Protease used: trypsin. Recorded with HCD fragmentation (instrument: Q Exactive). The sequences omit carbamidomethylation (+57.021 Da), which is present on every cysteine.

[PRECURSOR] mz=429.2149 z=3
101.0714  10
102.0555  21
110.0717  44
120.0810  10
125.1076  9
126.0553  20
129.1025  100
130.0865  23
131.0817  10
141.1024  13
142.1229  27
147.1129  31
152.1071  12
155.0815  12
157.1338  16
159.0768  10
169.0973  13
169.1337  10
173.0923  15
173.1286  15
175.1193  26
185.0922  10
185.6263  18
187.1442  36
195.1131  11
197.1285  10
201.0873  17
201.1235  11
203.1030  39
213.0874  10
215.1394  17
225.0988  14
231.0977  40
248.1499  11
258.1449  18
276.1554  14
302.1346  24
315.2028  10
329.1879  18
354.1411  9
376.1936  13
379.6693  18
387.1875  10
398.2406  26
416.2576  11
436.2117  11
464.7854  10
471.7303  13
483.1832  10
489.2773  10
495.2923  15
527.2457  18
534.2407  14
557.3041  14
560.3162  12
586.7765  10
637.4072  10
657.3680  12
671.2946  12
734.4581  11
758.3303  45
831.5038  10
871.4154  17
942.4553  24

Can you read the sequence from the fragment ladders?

The precursor, m/z 429.2149 with charge state 3+, has neutral mass 1284.623 Da.

y series | from C-terminus | start H2O + H+ (19.018):
y1 147.1129: +128.0951 = K
y2 276.1554: +129.0425 = E
y4 534.2407: +258.0853 = perhaps E + E
y5 671.2946: +137.0539 = H
y6 758.3303: +87.0357 = S
y7 871.4154: +113.0851 = L/I
y8 942.4553: +71.0399 = A
Remaining mass between the last y ion and MH+: 343.17 = a gap that this step does not resolve

That gives [343.17]ALSH[258.0853]EK; these steps do not settle the rest. L stands for leucine or isoleucine, which have the same mass.

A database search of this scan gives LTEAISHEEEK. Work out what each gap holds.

343.17 = LTE (calculated 343.174)
258.0853 = EE (calculated 258.085)
The peptide's calculated mass is 1284.620 Da.

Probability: 99%
Interpreted peaks: 102.0555 -> imm. E | 110.0717 -> imm. H | 129.1025 -> y1-H2O | 130.0865 -> y1-NH3 | 147.1129 -> y1 | 187.1442 -> a2 | 197.1285 -> b2-H2O | 203.1030 -> y3^2 | 215.1394 -> b2 | 258.1449 -> y2-H2O | 276.1554 -> y2 | 302.1346 -> int TEA | 354.1411 -> int SHE | 379.6693 -> y6^2 | 387.1875 -> y3-H2O | 436.2117 -> y7^2 | 471.7303 -> y8^2 | 483.1832 -> int SHEE | 527.2457 -> y9-H2O^2 | 534.2407 -> y4 | 586.7765 -> y10^2 | 671.2946 -> y5 | 758.3303 -> y6 | 871.4154 -> y7 | 942.4553 -> y8